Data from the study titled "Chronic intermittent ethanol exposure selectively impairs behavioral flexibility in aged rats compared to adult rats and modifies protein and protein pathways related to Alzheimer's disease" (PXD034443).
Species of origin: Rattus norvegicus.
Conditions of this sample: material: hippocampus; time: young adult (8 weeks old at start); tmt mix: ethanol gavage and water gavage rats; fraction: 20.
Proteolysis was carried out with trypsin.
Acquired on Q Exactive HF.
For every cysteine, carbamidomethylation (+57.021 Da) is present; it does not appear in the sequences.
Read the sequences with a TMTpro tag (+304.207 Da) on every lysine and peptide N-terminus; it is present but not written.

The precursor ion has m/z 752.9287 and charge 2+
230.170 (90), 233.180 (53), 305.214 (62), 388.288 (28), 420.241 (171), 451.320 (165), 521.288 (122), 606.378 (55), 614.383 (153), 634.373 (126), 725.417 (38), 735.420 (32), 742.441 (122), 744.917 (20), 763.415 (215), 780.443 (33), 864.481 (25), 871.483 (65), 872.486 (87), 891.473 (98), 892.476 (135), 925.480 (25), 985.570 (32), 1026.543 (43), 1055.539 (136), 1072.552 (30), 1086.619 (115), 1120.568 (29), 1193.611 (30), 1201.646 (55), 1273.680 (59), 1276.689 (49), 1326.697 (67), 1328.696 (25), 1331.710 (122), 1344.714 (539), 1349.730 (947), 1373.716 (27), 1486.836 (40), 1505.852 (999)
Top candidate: DTIEQYK (0.99)
Molecular formula: C55[13C]14H111N11[15N]4O21; Precursor mass error: -0.1 ppm; Bond coverage: 6 of 6; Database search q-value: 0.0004; Protein's organism: Rattus norvegicus; Observed mass: 1503.843 Da; Residues the ladder does not order: none
Peaks accounted for: 763.415 -> b4 | 420.241 -> b1 | 451.320 -> y1 | 614.383 -> y2 | 634.373 -> b3 | 521.288 -> b2 | 742.441 -> y3 | 891.473 -> b5 | 871.483 -> y4 | 305.214 -> tag ion | 606.378 -> a3 | 725.417 -> y3-NH3 | 735.420 -> a4